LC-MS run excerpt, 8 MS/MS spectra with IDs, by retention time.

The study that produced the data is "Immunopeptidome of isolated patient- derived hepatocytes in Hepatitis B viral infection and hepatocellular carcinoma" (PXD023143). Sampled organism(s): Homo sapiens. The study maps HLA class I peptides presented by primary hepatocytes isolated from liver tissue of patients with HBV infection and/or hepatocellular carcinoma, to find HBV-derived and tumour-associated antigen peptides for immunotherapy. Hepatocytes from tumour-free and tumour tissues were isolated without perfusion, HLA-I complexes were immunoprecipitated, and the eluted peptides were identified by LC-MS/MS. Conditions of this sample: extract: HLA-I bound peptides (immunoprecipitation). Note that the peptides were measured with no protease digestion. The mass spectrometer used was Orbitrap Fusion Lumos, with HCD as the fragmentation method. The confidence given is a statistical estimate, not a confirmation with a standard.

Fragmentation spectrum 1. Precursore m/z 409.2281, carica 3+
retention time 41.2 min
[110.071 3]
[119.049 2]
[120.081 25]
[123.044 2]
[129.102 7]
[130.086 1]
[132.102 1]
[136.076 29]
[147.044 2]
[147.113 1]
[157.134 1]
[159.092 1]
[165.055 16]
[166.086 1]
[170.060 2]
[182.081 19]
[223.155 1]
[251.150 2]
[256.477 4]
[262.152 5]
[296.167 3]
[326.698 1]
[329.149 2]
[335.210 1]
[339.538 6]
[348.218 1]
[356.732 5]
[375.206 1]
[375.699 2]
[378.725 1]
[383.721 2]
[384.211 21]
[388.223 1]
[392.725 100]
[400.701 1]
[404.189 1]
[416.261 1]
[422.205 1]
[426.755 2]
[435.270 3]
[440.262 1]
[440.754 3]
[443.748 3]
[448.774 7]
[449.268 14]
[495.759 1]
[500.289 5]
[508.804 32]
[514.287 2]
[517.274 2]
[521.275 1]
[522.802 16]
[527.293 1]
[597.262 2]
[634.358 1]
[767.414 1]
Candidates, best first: {"KVRREDIFY": "99%"}
Backbone bonds with an ion: 4 of 8; Protein: Aldo-keto reductase family 1 member D1 (AKR1D1, P51857); Position in protein: 76-84
Ions assigned:
[110.071 3] unassigned
[119.049 2] unassigned
[120.081 25] immonium F
[123.044 2] unassigned
[129.102 7] unassigned
[130.086 1] unassigned
[132.102 1] unassigned
[136.076 29] immonium Y
[147.044 2] unassigned
[147.113 1] unassigned
[157.134 1] unassigned
[159.092 1] unassigned
[165.055 16] unassigned
[166.086 1] unassigned
[170.060 2] unassigned
[182.081 19] y1
[223.155 1] unassigned
[251.150 2] unassigned
[256.477 4] unassigned
[262.152 5] unassigned
[296.167 3] unassigned
[326.698 1] b5-NH3 2+
[329.149 2] y2
[335.210 1] b5 2+
[339.538 6] unassigned
[348.218 1] unassigned
[356.732 5] unassigned
[375.206 1] unassigned
[375.699 2] unassigned
[378.725 1] unassigned
[383.721 2] b6-H2O 2+
[384.211 21] b6-NH3 2+
[388.223 1] unassigned
[392.725 100] b6 2+
[400.701 1] unassigned
[404.189 1] unassigned
[416.261 1] unassigned
[422.205 1] unassigned
[426.755 2] unassigned
[435.270 3] unassigned
[440.262 1] b7-H2O 2+
[440.754 3] b7-NH3 2+
[443.748 3] unassigned
[448.774 7] unassigned
[449.268 14] b7 2+
[495.759 1] unassigned
[500.289 5] unassigned
[508.804 32] unassigned
[514.287 2] b8-NH3 2+
[517.274 2] unassigned
[521.275 1] unassigned
[522.802 16] b8 2+
[527.293 1] unassigned
[597.262 2] unassigned
[634.358 1] unassigned
[767.414 1] b6-NH3

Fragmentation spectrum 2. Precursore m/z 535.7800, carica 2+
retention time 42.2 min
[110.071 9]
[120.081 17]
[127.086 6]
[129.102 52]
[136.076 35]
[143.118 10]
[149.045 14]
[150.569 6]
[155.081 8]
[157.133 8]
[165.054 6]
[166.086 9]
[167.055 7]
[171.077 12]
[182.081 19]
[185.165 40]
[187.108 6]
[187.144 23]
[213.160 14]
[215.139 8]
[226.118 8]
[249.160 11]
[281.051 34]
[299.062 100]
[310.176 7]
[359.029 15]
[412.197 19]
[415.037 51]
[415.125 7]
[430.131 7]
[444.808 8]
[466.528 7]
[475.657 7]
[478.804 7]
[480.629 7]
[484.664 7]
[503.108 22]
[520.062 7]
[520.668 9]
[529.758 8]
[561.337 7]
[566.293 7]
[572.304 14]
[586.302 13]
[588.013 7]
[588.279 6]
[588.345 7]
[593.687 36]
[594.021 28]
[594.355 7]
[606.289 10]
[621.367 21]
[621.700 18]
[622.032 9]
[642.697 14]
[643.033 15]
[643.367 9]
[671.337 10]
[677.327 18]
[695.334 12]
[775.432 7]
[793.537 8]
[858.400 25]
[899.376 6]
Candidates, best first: {"VLYENKAAY": "99%"}
Backbone bonds with an ion: 4 of 8; Protein: Protein Niban 2 (NIBAN2, Q96TA1); Position in protein: 99-107
Ions assigned:
[110.071 9] unassigned
[120.081 17] unassigned
[127.086 6] unassigned
[129.102 52] unassigned
[136.076 35] immonium Y
[143.118 10] unassigned
[149.045 14] unassigned
[150.569 6] unassigned
[155.081 8] unassigned
[157.133 8] unassigned
[165.054 6] unassigned
[166.086 9] unassigned
[167.055 7] unassigned
[171.077 12] unassigned
[182.081 19] y1
[185.165 40] a2
[187.108 6] unassigned
[187.144 23] unassigned
[213.160 14] b2
[215.139 8] unassigned
[226.118 8] unassigned
[249.160 11] unassigned
[281.051 34] unassigned
[299.062 100] unassigned
[310.176 7] unassigned
[359.029 15] unassigned
[412.197 19] unassigned
[415.037 51] unassigned
[415.125 7] unassigned
[430.131 7] unassigned
[444.808 8] unassigned
[466.528 7] unassigned
[475.657 7] unassigned
[478.804 7] unassigned
[480.629 7] unassigned
[484.664 7] unassigned
[503.108 22] unassigned
[520.062 7] unassigned
[520.668 9] unassigned
[529.758 8] unassigned
[561.337 7] unassigned
[566.293 7] y5
[572.304 14] unassigned
[586.302 13] unassigned
[588.013 7] unassigned
[588.279 6] unassigned
[588.345 7] unassigned
[593.687 36] unassigned
[594.021 28] unassigned
[594.355 7] unassigned
[606.289 10] unassigned
[621.367 21] unassigned
[621.700 18] unassigned
[622.032 9] unassigned
[642.697 14] unassigned
[643.033 15] unassigned
[643.367 9] unassigned
[671.337 10] unassigned
[677.327 18] y6-H2O
[695.334 12] y6
[775.432 7] unassigned
[793.537 8] unassigned
[858.400 25] y7
[899.376 6] unassigned

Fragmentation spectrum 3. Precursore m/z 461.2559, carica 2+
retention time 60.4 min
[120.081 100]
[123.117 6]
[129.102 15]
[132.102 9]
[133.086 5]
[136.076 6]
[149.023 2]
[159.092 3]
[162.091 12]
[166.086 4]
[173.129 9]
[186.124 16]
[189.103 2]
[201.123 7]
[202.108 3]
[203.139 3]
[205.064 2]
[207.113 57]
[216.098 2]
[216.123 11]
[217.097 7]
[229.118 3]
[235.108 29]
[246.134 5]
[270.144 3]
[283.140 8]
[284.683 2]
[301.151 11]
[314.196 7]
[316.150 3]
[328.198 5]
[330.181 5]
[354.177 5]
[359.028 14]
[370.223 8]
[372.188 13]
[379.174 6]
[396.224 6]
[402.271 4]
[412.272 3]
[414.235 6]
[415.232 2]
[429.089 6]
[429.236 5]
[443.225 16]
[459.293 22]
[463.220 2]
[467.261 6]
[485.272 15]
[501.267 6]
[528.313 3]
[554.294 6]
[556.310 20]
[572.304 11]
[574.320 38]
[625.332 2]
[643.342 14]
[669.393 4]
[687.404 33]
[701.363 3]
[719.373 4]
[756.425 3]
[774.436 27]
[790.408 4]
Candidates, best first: {"FSLDGKAAL": "99%"}
Backbone bonds with an ion: 7 of 8; Protein: Apolipoprotein B-100 (APOB, P04114); Position in protein: 1697-1705
Ions assigned:
[120.081 100] immonium F
[123.117 6] unassigned
[129.102 15] unassigned
[132.102 9] y1
[133.086 5] unassigned
[136.076 6] unassigned
[149.023 2] unassigned
[159.092 3] unassigned
[162.091 12] unassigned
[166.086 4] unassigned
[173.129 9] int. SL-CO
[186.124 16] int. GK
[189.103 2] unassigned
[201.123 7] int. SL
[202.108 3] unassigned
[203.139 3] y2
[205.064 2] unassigned
[207.113 57] a2
[216.098 2] unassigned
[216.123 11] unassigned
[217.097 7] b2-H2O
[229.118 3] int. LD
[235.108 29] b2
[246.134 5] unassigned
[270.144 3] unassigned
[283.140 8] unassigned
[284.683 2] unassigned
[301.151 11] int. DGK
[314.196 7] unassigned
[316.150 3] int. SLD
[328.198 5] int. GKAA
[330.181 5] b3-H2O
[354.177 5] unassigned
[359.028 14] unassigned
[370.223 8] unassigned
[372.188 13] int. DGKA
[379.174 6] unassigned
[396.224 6] unassigned
[402.271 4] y4
[412.272 3] unassigned
[414.235 6] int. LDGK
[415.232 2] unassigned
[429.089 6] unassigned
[429.236 5] unassigned
[443.225 16] unassigned
[459.293 22] y5
[463.220 2] b4
[467.261 6] unassigned
[485.272 15] unassigned
[501.267 6] unassigned
[528.313 3] unassigned
[554.294 6] unassigned
[556.310 20] y6-H2O
[572.304 11] unassigned
[574.320 38] y6
[625.332 2] unassigned
[643.342 14] unassigned
[669.393 4] y7-H2O
[687.404 33] y7
[701.363 3] b7-H2O
[719.373 4] b7
[756.425 3] y8-H2O
[774.436 27] y8
[790.408 4] b8

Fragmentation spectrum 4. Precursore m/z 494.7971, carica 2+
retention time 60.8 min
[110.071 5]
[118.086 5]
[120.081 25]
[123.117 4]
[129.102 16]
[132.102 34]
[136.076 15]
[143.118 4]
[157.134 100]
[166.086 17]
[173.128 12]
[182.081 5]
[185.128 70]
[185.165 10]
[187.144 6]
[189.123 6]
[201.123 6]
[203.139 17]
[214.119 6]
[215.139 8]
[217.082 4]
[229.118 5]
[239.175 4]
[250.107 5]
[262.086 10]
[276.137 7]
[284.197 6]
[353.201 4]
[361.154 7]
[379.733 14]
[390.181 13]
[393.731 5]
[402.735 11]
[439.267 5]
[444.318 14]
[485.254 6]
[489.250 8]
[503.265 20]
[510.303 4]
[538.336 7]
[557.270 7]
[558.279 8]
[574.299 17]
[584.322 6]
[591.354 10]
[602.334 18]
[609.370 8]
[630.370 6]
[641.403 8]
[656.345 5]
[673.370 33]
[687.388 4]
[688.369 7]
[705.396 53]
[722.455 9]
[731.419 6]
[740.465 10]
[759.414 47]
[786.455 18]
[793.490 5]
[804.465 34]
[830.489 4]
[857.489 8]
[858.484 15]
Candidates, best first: {"ALVNM[+15.9949]KLAL": "99%"}
Backbone bonds with an ion: 7 of 8; Protein: Cytochrome P450 3A7 (CYP3A7, P24462); Position in protein: 448-456
Ions assigned:
[110.071 5] unassigned
[118.086 5] unassigned
[120.081 25] unassigned
[123.117 4] unassigned
[129.102 16] unassigned
[132.102 34] y1
[136.076 15] unassigned
[143.118 4] unassigned
[157.134 100] a2
[166.086 17] unassigned
[173.128 12] unassigned
[182.081 5] unassigned
[185.128 70] b2
[185.165 10] unassigned
[187.144 6] unassigned
[189.123 6] unassigned
[201.123 6] unassigned
[203.139 17] y2
[214.119 6] int. VN
[215.139 8] unassigned
[217.082 4] unassigned
[229.118 5] unassigned
[239.175 4] unassigned
[250.107 5] unassigned
[262.086 10] int. NM[+15.9949]
[276.137 7] int. M[+15.9949]K
[284.197 6] b3
[353.201 4] y6 2+
[361.154 7] int. VNM[+15.9949]
[379.733 14] unassigned
[390.181 13] int. NM[+15.9949]K
[393.731 5] b7 2+
[402.735 11] y7 2+
[439.267 5] unassigned
[444.318 14] y4
[485.254 6] unassigned
[489.250 8] int. VNM[+15.9949]K
[503.265 20] int. NM[+15.9949]KL
[510.303 4] unassigned
[538.336 7] unassigned
[557.270 7] unassigned
[558.279 8] unassigned
[574.299 17] unassigned
[584.322 6] unassigned
[591.354 10] y5
[602.334 18] unassigned
[609.370 8] b6-CH4SO
[630.370 6] unassigned
[641.403 8] y6-CH4SO
[656.345 5] b6-NH3
[673.370 33] b6
[687.388 4] unassigned
[688.369 7] y6-NH3
[705.396 53] y6
[722.455 9] b7-CH4SO
[731.419 6] unassigned
[740.465 10] y7-CH4SO
[759.414 47] unassigned
[786.455 18] b7
[793.490 5] b8-CH4SO
[804.465 34] y7
[830.489 4] unassigned
[857.489 8] b8
[858.484 15] unassigned

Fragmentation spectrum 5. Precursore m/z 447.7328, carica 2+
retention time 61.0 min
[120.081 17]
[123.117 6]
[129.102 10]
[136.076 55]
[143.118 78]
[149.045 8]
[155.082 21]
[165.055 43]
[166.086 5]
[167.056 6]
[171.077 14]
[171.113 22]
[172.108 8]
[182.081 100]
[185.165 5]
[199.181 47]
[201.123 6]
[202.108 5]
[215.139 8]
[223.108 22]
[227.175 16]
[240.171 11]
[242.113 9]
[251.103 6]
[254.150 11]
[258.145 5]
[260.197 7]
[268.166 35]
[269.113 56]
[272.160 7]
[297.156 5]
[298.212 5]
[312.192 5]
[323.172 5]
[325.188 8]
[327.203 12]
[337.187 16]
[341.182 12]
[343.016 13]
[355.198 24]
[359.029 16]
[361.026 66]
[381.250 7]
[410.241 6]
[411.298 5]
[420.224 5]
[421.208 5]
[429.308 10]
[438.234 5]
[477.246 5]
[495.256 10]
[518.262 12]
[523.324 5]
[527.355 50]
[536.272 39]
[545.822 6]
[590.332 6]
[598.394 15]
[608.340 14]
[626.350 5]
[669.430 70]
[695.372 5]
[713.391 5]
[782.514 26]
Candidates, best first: {"GLTSPGLSY": "99%"}
Backbone bonds with an ion: 5 of 8; Protein: Keratin, type II cytoskeletal 8 (KRT8, P05787); Position in protein: 429-437
Ions assigned:
[120.081 17] unassigned
[123.117 6] unassigned
[129.102 10] unassigned
[136.076 55] immonium Y
[143.118 78] a2
[149.045 8] unassigned
[155.082 21] unassigned
[165.055 43] unassigned
[166.086 5] unassigned
[167.056 6] unassigned
[171.077 14] unassigned
[171.113 22] b2
[172.108 8] unassigned
[182.081 100] y1
[185.165 5] unassigned
[199.181 47] unassigned
[201.123 6] unassigned
[202.108 5] unassigned
[215.139 8] unassigned
[223.108 22] unassigned
[227.175 16] unassigned
[240.171 11] unassigned
[242.113 9] int. SPG
[251.103 6] y2-H2O
[254.150 11] b3-H2O
[258.145 5] int. GLS
[260.197 7] unassigned
[268.166 35] int. PGL
[269.113 56] y2
[272.160 7] b3
[297.156 5] unassigned
[298.212 5] unassigned
[312.192 5] unassigned
[323.172 5] unassigned
[325.188 8] unassigned
[327.203 12] unassigned
[337.187 16] unassigned
[341.182 12] b4-H2O
[343.016 13] unassigned
[355.198 24] int. SPGL
[359.029 16] unassigned
[361.026 66] unassigned
[381.250 7] unassigned
[410.241 6] unassigned
[411.298 5] unassigned
[420.224 5] unassigned
[421.208 5] y4-H2O
[429.308 10] unassigned
[438.234 5] b5-H2O
[477.246 5] unassigned
[495.256 10] b6-H2O
[518.262 12] y5-H2O
[523.324 5] unassigned
[527.355 50] unassigned
[536.272 39] y5
[545.822 6] unassigned
[590.332 6] unassigned
[598.394 15] unassigned
[608.340 14] b7-H2O
[626.350 5] b7
[669.430 70] unassigned
[695.372 5] b8-H2O
[713.391 5] unassigned
[782.514 26] unassigned

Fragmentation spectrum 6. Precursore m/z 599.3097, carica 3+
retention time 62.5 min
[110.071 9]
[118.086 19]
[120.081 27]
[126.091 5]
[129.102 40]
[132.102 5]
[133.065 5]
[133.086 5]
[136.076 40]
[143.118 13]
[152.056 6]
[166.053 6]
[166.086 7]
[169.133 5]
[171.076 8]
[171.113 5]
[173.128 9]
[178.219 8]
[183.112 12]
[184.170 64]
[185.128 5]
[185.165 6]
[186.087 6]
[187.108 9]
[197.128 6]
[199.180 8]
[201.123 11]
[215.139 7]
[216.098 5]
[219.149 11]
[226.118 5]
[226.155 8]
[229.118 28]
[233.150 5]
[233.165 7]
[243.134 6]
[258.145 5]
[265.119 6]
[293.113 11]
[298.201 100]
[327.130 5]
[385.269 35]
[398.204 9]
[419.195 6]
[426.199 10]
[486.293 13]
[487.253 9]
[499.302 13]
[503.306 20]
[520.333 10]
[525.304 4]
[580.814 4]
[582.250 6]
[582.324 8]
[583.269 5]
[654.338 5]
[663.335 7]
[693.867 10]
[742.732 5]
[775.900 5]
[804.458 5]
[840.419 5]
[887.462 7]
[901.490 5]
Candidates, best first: {"VEKSVTGWKEIEYEV": "90%"}
Backbone bonds with an ion: 4 of 14; Protein: Carbamoyl-phosphate synthase [ammonia], mitochondrial (CPS1, P31327); Position in protein: 622-636
Ions assigned:
[110.071 9] unassigned
[118.086 19] y1
[120.081 27] unassigned
[126.091 5] unassigned
[129.102 40] unassigned
[132.102 5] unassigned
[133.065 5] unassigned
[133.086 5] unassigned
[136.076 40] immonium Y
[143.118 13] unassigned
[152.056 6] unassigned
[166.053 6] unassigned
[166.086 7] unassigned
[169.133 5] unassigned
[171.076 8] unassigned
[171.113 5] unassigned
[173.128 9] unassigned
[178.219 8] unassigned
[183.112 12] unassigned
[184.170 64] unassigned
[185.128 5] unassigned
[185.165 6] unassigned
[186.087 6] unassigned
[187.108 9] unassigned
[197.128 6] unassigned
[199.180 8] unassigned
[201.123 11] a2
[215.139 7] unassigned
[216.098 5] unassigned
[219.149 11] unassigned
[226.118 5] unassigned
[226.155 8] unassigned
[229.118 28] b2
[233.150 5] unassigned
[233.165 7] unassigned
[243.134 6] unassigned
[258.145 5] unassigned
[265.119 6] unassigned
[293.113 11] unassigned
[298.201 100] unassigned
[327.130 5] unassigned
[385.269 35] unassigned
[398.204 9] unassigned
[419.195 6] unassigned
[426.199 10] unassigned
[486.293 13] unassigned
[487.253 9] unassigned
[499.302 13] unassigned
[503.306 20] unassigned
[520.333 10] unassigned
[525.304 4] b5-H2O
[580.814 4] unassigned
[582.250 6] unassigned
[582.324 8] unassigned
[583.269 5] unassigned
[654.338 5] unassigned
[663.335 7] unassigned
[693.867 10] b12 2+
[742.732 5] unassigned
[775.900 5] y13-NH3 2+
[804.458 5] unassigned
[840.419 5] y14-NH3 2+
[887.462 7] b8
[901.490 5] unassigned

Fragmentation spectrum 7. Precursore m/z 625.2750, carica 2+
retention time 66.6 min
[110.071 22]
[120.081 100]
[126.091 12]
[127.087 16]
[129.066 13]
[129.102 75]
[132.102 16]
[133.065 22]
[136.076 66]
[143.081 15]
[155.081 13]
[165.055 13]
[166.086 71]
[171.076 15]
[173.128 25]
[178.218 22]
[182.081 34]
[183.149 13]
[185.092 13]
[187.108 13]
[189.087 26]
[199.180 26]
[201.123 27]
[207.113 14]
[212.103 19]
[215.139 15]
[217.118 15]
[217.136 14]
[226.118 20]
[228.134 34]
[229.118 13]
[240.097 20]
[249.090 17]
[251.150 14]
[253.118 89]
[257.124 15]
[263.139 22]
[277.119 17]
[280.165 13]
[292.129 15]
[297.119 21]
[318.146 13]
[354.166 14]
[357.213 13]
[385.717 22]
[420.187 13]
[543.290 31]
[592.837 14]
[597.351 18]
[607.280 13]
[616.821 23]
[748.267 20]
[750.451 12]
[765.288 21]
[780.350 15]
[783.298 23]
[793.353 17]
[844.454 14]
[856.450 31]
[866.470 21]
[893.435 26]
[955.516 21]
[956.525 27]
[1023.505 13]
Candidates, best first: {"QQYDM[+15.9949]TLTSF": "99%"}
Backbone bonds with an ion: 6 of 9; Protein: Tetratricopeptide repeat protein 8 (TTC8, Q8TAM2); Position in protein: 400-409
Ions assigned:
[110.071 22] unassigned
[120.081 100] immonium F
[126.091 12] unassigned
[127.087 16] unassigned
[129.066 13] unassigned
[129.102 75] unassigned
[132.102 16] unassigned
[133.065 22] unassigned
[136.076 66] immonium Y
[143.081 15] unassigned
[155.081 13] unassigned
[165.055 13] unassigned
[166.086 71] y1
[171.076 15] unassigned
[173.128 25] unassigned
[178.218 22] unassigned
[182.081 34] unassigned
[183.149 13] unassigned
[185.092 13] unassigned
[187.108 13] unassigned
[189.087 26] unassigned
[199.180 26] unassigned
[201.123 27] unassigned
[207.113 14] unassigned
[212.103 19] unassigned
[215.139 15] unassigned
[217.118 15] unassigned
[217.136 14] unassigned
[226.118 20] unassigned
[228.134 34] unassigned
[229.118 13] unassigned
[240.097 20] b2-NH3
[249.090 17] unassigned
[251.150 14] unassigned
[253.118 89] y2
[257.124 15] b2
[263.139 22] unassigned
[277.119 17] unassigned
[280.165 13] unassigned
[292.129 15] unassigned
[297.119 21] unassigned
[318.146 13] unassigned
[354.166 14] y3
[357.213 13] unassigned
[385.717 22] unassigned
[420.187 13] b3
[543.290 31] unassigned
[592.837 14] unassigned
[597.351 18] unassigned
[607.280 13] unassigned
[616.821 23] unassigned
[748.267 20] unassigned
[750.451 12] unassigned
[765.288 21] b6-H2O
[780.350 15] unassigned
[783.298 23] b6
[793.353 17] unassigned
[844.454 14] unassigned
[856.450 31] unassigned
[866.470 21] unassigned
[893.435 26] unassigned
[955.516 21] unassigned
[956.525 27] unassigned
[1023.505 13] unassigned

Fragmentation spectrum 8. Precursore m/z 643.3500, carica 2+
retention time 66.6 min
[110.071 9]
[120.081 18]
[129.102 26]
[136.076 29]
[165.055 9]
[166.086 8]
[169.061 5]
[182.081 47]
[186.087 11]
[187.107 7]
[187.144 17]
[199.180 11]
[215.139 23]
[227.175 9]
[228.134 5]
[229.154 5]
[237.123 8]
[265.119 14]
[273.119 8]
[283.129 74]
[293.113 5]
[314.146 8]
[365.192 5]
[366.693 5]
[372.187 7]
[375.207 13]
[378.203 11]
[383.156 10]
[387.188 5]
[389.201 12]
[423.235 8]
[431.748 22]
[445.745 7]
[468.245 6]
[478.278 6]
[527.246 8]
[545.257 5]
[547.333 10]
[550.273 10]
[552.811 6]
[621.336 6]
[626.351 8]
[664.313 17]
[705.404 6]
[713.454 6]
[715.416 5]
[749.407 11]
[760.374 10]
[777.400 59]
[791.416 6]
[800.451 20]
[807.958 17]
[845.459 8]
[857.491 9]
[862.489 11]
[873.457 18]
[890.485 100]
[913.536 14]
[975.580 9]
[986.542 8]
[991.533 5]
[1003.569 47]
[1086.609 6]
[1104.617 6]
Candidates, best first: {"GQQVHNLLLTY": "99%"}
Backbone bonds with an ion: 8 of 10; Protein: ADP-ribosylation factor-like protein 6-interacting protein 1 (ARL6IP1, Q15041); Position in protein: 152-162
Ions assigned:
[110.071 9] immonium H
[120.081 18] unassigned
[129.102 26] unassigned
[136.076 29] immonium Y
[165.055 9] unassigned
[166.086 8] unassigned
[169.061 5] b2-NH3
[182.081 47] y1
[186.087 11] b2
[187.107 7] unassigned
[187.144 17] int. LT-CO
[199.180 11] int. LL-CO
[215.139 23] int. LT
[227.175 9] int. LL
[228.134 5] int. QV
[229.154 5] unassigned
[237.123 8] unassigned
[265.119 14] y2-H2O
[273.119 8] unassigned
[283.129 74] y2
[293.113 5] unassigned
[314.146 8] b3
[365.192 5] int. QVH
[366.693 5] unassigned
[372.187 7] unassigned
[375.207 13] unassigned
[378.203 11] y3-H2O
[383.156 10] unassigned
[387.188 5] unassigned
[389.201 12] b7 2+
[423.235 8] unassigned
[431.748 22] unassigned
[445.745 7] b8 2+
[468.245 6] unassigned
[478.278 6] int. HNLL
[527.246 8] unassigned
[545.257 5] unassigned
[547.333 10] unassigned
[550.273 10] b5
[552.811 6] b10 2+
[621.336 6] unassigned
[626.351 8] unassigned
[664.313 17] b6
[705.404 6] unassigned
[713.454 6] unassigned
[715.416 5] unassigned
[749.407 11] a7
[760.374 10] b7-NH3
[777.400 59] b7
[791.416 6] unassigned
[800.451 20] unassigned
[807.958 17] unassigned
[845.459 8] unassigned
[857.491 9] unassigned
[862.489 11] a8
[873.457 18] b8-NH3
[890.485 100] b8
[913.536 14] unassigned
[975.580 9] a9
[986.542 8] b9-NH3
[991.533 5] unassigned
[1003.569 47] b9
[1086.609 6] b10-H2O
[1104.617 6] b10